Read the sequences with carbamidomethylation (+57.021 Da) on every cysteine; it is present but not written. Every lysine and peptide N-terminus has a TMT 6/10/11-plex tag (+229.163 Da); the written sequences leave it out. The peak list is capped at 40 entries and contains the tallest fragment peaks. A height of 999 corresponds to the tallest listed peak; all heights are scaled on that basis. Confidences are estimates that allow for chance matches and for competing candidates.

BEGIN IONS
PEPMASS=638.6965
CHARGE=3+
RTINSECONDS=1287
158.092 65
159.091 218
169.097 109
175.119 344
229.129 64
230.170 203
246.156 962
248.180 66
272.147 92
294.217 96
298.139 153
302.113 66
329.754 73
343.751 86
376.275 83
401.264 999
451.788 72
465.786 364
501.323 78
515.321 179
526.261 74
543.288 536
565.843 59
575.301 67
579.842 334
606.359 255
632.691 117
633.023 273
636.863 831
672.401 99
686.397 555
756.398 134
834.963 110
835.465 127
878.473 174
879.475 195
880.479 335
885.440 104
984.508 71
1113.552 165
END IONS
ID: KVDEVENVPAEAR
Assignment confidence: near certain
Other contenders: none close
Molecular formula: C77[13C]8H142N20[15N]2O27 | Theoretical neutral mass: 1913.0624 Da | Mass error: +2.8 ppm | Intensity explained: 80% | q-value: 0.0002 | Residues whose order the peaks leave open: P9-E11
Peak assignments:
- b3++, 401.26
- y2, 246.16
- b7++, 636.86
- b8++, 686.40
- y5, 543.29
- b4++, 465.79
- y1, 175.12
- b6++, 579.84
- p-NH3+++, 633.02
- intact tag, 230.17
- b5++, 515.32
- y10, 1113.55
- int. PAE, 298.14
- y7, 756.40
- b11++ M+1, 835.47
- p-H2O+++, 632.69
- b11++, 834.96
- int. PA, 169.10
- y8, 885.44
- b1++, 294.22
- y5++, 272.15
- b2++, 343.75
- y5-NH3, 526.26
- y9, 984.51
- y1-NH3, 158.09
- y2-NH3, 229.13

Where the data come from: Source organism: Oceanidesulfovibrio marinus. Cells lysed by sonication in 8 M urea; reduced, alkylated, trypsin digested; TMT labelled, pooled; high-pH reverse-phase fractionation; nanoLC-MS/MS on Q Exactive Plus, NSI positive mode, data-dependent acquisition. Sample conditions: run type: fraction series; strain: CS1; material: cells. The proteins had been digested by trypsin. Instrument and fragmentation method: Q Exactive Plus, HCD.